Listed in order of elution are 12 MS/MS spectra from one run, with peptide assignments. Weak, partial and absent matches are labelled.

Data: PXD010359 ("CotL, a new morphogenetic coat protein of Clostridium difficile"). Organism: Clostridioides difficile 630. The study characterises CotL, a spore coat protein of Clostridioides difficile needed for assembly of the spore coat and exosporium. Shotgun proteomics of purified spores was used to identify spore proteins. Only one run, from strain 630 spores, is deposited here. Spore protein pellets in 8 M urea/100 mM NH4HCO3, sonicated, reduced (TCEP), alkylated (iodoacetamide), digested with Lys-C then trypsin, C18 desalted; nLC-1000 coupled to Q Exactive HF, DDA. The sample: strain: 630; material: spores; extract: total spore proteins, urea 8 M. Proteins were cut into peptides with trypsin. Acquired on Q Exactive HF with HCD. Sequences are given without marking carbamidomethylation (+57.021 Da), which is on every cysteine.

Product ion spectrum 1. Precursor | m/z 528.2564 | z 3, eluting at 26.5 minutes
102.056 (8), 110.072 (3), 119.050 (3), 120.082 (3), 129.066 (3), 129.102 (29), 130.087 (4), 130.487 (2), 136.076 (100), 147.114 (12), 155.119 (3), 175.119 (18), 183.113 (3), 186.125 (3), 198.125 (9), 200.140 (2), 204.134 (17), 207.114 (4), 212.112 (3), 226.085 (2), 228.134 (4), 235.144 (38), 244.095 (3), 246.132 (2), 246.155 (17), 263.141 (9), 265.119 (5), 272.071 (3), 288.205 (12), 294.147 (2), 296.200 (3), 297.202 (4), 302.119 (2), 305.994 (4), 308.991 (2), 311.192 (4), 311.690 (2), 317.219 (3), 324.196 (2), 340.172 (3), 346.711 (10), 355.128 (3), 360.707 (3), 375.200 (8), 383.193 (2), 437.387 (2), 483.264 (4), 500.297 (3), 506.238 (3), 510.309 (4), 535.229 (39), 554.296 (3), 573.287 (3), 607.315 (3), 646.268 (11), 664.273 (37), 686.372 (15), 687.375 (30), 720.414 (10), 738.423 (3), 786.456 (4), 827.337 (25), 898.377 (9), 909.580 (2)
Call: none found

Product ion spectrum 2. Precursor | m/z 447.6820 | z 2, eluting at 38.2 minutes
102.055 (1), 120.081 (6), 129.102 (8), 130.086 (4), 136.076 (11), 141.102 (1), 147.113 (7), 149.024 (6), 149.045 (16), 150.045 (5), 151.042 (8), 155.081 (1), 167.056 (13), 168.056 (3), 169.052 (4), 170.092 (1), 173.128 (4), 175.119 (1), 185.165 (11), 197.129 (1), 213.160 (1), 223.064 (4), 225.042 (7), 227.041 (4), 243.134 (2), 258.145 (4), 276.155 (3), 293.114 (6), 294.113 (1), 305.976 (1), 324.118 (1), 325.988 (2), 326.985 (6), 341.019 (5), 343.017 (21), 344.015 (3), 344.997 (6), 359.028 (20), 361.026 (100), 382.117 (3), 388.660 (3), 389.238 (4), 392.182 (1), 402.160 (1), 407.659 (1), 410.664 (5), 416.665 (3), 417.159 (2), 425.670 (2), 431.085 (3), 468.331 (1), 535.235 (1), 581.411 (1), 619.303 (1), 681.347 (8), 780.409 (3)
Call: no peptide assigned

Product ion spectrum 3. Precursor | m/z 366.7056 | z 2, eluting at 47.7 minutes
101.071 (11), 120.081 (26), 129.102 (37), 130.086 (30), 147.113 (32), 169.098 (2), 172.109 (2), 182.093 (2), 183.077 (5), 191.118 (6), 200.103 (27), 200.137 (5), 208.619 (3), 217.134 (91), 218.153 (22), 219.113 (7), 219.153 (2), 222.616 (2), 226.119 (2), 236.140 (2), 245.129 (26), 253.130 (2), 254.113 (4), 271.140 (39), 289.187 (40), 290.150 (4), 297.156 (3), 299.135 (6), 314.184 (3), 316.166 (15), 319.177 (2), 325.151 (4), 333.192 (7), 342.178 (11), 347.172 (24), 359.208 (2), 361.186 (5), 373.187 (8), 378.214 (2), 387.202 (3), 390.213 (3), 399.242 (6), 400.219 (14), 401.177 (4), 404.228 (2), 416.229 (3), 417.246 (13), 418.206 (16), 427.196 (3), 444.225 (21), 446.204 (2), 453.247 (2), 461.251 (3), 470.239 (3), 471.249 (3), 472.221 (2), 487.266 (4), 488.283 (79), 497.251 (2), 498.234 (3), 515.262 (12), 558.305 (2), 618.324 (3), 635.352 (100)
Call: no confident match

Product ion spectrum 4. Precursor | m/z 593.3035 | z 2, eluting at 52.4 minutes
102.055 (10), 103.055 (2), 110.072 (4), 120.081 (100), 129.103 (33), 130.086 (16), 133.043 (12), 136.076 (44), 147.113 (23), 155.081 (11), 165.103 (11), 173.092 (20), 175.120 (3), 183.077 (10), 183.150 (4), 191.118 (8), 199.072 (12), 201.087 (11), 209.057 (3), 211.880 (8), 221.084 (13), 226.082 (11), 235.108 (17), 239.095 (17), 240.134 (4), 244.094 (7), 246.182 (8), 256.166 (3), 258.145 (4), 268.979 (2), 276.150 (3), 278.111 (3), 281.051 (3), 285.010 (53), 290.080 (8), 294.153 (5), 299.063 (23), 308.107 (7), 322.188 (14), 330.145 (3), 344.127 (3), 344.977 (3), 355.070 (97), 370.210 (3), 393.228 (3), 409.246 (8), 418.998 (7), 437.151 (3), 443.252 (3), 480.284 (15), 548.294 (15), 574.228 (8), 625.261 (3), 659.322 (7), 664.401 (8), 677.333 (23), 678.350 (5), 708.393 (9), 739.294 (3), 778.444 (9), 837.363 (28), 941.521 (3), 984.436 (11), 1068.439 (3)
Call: unassigned

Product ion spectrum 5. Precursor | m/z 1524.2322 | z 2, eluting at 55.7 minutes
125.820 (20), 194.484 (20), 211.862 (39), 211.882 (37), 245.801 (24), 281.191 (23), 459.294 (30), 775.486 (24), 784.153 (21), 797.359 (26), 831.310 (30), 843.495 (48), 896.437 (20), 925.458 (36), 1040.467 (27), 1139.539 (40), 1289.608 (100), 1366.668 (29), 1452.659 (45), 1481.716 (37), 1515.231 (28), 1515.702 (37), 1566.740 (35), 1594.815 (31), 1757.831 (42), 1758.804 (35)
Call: no confident match

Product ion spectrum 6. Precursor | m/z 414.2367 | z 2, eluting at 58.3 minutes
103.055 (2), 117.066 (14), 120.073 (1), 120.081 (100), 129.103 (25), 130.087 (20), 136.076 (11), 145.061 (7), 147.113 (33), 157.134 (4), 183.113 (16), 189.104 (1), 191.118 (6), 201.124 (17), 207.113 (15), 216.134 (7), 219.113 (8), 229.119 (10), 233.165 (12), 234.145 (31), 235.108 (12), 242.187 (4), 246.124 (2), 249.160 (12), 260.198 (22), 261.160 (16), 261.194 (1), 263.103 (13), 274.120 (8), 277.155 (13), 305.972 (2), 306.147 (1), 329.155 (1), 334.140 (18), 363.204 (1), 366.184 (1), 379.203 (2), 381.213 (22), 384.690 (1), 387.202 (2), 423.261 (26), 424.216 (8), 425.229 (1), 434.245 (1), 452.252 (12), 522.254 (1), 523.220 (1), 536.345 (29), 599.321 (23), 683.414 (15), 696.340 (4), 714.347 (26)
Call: GSFLYLK
Probability: 85%
Modified residues: none; Theoretical neutral mass: 826.4589 Da; Backbone bonds with an ion: 5 of 6; Protein's organism: Clostridioides difficile
Peak annotations:
| m/z | ion |
|---|---|
| 117.07 | a2 |
| 120.08 | immonium F |
| 129.10 | y1-H2O |
| 130.09 | y1-NH3 |
| 136.08 | immonium Y |
| 145.06 | b2 |
| 147.11 | y1 |
| 207.11 | internal SF-CO |
| 233.17 | internal FL-CO |
| 235.11 | internal SF |
| 242.19 | y2-H2O |
| 249.16 | internal LY-CO |
| 260.20 | y2 |
| 261.16 | internal FL |
| 274.12 | b3-H2O |
| 277.16 | internal LY |
| 387.20 | b4-H2O |
| 423.26 | y3 |
| 536.35 | y4 |
| 683.41 | y5 |

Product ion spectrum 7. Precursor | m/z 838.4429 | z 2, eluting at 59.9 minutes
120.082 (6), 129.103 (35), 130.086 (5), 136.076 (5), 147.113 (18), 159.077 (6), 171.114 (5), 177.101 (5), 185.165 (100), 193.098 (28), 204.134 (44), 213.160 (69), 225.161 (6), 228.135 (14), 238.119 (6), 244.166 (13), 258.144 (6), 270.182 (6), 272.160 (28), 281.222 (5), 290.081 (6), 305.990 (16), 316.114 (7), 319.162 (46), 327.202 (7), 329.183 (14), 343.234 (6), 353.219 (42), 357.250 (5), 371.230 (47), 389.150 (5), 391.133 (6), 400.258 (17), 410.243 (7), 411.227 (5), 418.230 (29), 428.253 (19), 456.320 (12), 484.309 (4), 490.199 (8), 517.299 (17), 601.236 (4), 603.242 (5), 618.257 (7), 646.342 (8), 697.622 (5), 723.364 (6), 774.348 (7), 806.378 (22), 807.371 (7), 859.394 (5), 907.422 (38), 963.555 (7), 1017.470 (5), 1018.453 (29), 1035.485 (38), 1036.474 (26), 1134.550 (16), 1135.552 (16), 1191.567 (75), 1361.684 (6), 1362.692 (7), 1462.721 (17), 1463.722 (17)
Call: no reliable match

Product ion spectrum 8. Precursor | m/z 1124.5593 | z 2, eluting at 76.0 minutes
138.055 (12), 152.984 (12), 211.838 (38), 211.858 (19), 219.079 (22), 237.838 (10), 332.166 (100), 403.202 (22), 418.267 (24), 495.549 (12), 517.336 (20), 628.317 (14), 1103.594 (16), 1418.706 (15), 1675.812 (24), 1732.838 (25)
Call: IAM[+15.9949]IAGPCSVETEDQIVSIAK
Probability: 90%
Modified residues: oxidation on M3; Theoretical neutral mass: 2247.1127 Da; Backbone bonds with an ion: 6 of 20; Protein's organism: Clostridioides difficile
Peak annotations:
| m/z | ion |
|---|---|
| 219.08 | internal AM[+15.9949] |
| 332.17 | b3 |
| 403.20 | internal AM[+15.9949]IA |
| 418.27 | y4 |
| 517.34 | y5 |
| 1103.59 | y10 |
| 1675.81 | y15 |
| 1732.84 | y16 |

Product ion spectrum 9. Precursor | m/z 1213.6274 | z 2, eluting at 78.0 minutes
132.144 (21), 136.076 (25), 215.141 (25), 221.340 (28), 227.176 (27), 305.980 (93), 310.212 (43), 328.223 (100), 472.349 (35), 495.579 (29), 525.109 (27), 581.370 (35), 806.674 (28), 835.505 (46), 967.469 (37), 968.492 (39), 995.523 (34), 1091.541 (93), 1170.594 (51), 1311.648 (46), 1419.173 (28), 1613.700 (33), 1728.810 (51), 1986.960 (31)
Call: LLTLGTVDSGGTGCVCPEHVLLK
Probability: 90%
Modified residues: only the fixed ones; Theoretical neutral mass: 2425.2345 Da; Backbone bonds with an ion: 6 of 22; Protein's organism: Clostridioides difficile
Peak annotations:
| m/z | ion |
|---|---|
| 215.14 | internal LT |
| 227.18 | b2 |
| 310.21 | b3-H2O |
| 328.22 | b3 |
| 472.35 | y4 |
| 581.37 | b6-H2O |
| 835.51 | y7 |
| 1091.54 | y21-H2O^2 |
| 1311.65 | y11 |
| 1728.81 | y16 |

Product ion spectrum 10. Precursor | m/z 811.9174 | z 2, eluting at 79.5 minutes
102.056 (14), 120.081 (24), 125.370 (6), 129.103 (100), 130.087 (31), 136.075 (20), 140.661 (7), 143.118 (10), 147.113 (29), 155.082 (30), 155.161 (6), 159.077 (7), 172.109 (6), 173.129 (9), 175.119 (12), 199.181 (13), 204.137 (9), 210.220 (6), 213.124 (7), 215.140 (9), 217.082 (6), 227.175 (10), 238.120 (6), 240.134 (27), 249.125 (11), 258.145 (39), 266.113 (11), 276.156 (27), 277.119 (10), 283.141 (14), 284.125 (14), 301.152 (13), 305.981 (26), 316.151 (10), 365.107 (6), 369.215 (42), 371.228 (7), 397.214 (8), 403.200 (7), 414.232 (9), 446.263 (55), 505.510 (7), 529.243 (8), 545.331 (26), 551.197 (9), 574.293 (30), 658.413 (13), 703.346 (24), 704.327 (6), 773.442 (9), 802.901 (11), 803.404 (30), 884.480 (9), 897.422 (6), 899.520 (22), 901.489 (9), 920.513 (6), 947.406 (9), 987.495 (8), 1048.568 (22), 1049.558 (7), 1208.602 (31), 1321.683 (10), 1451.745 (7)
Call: no peptide assigned

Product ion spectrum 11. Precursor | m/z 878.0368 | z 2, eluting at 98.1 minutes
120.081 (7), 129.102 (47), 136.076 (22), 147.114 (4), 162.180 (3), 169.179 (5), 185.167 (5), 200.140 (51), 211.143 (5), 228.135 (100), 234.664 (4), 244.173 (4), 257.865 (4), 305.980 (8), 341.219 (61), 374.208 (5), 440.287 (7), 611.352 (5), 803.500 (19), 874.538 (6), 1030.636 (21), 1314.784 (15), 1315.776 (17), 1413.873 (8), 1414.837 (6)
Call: unknown

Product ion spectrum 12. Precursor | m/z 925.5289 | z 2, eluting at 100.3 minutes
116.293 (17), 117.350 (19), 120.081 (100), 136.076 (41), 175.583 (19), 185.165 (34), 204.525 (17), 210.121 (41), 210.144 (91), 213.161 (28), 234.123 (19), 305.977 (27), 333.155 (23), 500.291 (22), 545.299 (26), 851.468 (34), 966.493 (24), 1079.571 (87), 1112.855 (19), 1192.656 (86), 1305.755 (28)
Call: LVANFIIIDTFNQTLK
Probability: 90%
Modified residues: none; Theoretical neutral mass: 1849.0349 Da; Backbone bonds with an ion: 6 of 15; Protein's organism: Clostridioides difficile
Peak annotations:
| m/z | ion |
|---|---|
| 120.08 | immonium F |
| 185.17 | a2 |
| 213.16 | b2 |
| 333.16 | internal ANF |
| 545.30 | b5 |
| 851.47 | y7 |
| 966.49 | y8 |
| 1079.57 | y9 |
| 1192.66 | y10 |
| 1305.76 | y11 |